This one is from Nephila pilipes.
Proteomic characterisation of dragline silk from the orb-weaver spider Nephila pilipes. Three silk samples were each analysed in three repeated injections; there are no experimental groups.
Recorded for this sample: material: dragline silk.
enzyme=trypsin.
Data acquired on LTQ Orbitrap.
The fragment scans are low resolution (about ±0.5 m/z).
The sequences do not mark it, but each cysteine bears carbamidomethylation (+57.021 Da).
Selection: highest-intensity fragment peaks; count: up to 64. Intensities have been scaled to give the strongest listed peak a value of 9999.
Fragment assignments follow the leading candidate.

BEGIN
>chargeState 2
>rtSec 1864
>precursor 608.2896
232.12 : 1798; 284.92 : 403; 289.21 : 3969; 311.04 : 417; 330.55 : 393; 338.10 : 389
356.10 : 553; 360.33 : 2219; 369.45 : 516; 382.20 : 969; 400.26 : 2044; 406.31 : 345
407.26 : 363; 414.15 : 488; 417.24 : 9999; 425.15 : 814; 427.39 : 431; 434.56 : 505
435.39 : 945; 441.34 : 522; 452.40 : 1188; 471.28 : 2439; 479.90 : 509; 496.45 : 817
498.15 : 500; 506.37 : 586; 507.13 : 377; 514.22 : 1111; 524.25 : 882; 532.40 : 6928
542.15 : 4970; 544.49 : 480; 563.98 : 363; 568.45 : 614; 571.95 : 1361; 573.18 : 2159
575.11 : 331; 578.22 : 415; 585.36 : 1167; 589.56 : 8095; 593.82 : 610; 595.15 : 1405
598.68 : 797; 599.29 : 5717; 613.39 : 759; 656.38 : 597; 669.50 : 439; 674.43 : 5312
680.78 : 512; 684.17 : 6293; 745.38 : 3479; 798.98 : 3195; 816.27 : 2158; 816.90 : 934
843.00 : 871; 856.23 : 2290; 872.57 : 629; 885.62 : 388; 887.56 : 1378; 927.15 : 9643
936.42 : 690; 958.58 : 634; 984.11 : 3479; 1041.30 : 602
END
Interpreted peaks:
417.24 → y5
532.40 → y6
684.17 → b9
599.29 → prec-H2O^2
674.43 → y8
542.15 → b7
289.21 → y3
745.38 → y9
471.28 → b6
856.23 → b11
360.33 → y4
816.27 → y10
400.26 → b5
232.12 → y2
595.15 → b8-H2O
887.56 → y11
585.36 → y7-H2O or a8
514.22 → y6-H2O or a7
382.20 → b5-H2O
435.39 → y11-H2O^2
524.25 → b7-H2O
613.39 → b8
958.58 → y12
1041.30 → b14
479.90 → y12^2
311.04 → b4-H2O
Best hit: DAAAAAAAADGAGGR - high, 99%
Precursor error: +0.6 ppm | Cleavages seen: 12 of 14 | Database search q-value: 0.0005 | Source protein: Major ampullate spidroin 3C variant 1 (MaSp3C1, A0A8X6USJ2) | Protein's organism: Nephila pilipes | Observed mass: 1214.565 Da | Cleavage: one end was not made by the enzyme | Order not fixed by the main ion series: D1-A3